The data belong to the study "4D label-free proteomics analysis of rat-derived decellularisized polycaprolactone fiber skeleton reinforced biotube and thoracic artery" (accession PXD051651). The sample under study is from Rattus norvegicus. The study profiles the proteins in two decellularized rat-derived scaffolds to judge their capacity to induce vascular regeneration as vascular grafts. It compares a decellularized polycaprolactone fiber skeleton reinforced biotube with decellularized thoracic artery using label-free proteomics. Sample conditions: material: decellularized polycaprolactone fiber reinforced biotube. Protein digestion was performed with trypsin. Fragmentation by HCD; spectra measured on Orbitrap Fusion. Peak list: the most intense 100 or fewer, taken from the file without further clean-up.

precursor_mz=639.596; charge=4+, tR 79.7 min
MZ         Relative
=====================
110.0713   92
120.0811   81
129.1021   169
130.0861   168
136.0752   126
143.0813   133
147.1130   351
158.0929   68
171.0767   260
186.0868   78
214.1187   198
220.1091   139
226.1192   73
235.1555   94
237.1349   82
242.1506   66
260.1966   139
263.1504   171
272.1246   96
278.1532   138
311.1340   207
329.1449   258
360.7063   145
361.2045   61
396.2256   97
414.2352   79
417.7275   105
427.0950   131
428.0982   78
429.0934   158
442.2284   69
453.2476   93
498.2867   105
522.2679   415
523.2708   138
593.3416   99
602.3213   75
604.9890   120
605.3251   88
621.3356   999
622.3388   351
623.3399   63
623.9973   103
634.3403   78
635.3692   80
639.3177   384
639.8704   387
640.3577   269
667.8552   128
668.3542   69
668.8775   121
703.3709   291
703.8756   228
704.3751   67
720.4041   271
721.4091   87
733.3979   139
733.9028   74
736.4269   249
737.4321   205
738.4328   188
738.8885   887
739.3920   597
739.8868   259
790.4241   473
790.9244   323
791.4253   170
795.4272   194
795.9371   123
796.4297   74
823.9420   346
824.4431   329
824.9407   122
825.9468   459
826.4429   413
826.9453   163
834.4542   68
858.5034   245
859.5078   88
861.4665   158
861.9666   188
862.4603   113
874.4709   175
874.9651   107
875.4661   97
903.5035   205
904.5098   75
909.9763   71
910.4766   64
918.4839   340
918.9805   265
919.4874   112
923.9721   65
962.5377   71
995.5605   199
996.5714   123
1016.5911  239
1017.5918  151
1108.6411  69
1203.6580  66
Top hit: HVVDAVVNAANEDLLHGGGLAGSLVK
Confidence: almost certain, 99%
Elemental formula: C111H183N33O36 | Monoisotopic mass: 2554.3503 Da | Matched intensity: 48% | Taxon: Rattus norvegicus
Identified fragments: imm H 110.0713; y1-H2O 129.1021; y1-NH3 130.0861; AA internal 143.0813; y1 147.1130; NA-CO internal 158.0929; NA internal 186.0868; VN internal 214.1187; b4 2+ 226.1192; b2 237.1349; GLA internal 242.1506; b7 2+ 360.7063; b7 2+ isotope 361.2045; b8 2+ 417.7275; b9 2+ 453.2476; y11 2+ 498.2867; b5 522.2679; b5 isotope 523.2708; a6 593.3416; b6 621.3356; b6 isotope 622.3388; b6 2nd isotope 623.3399; y14 2+ 668.8775; b7 720.4041; b7 isotope 721.4091; y15 2+ 733.3979; y15 2+ isotope 733.9028; y16 2+ 790.4241; y16 2+ isotope 790.9244; y16 2+ 2nd isotope 791.4253; y17 2+ 825.9468; y17 2+ isotope 826.4429; y17 2+ 2nd isotope 826.9453; b8 834.4542; y10 858.5034; y10 isotope 859.5078; y18 2+ 861.4665; y18 2+ isotope 861.9666; y19-NH3 2+ 909.9763; y19-NH3 2+ isotope 910.4766; y19 2+ 918.4839; y19 2+ isotope 918.9805; y19 2+ 2nd isotope 919.4874; y11 995.5605; y11 isotope 996.5714; y12 1108.6411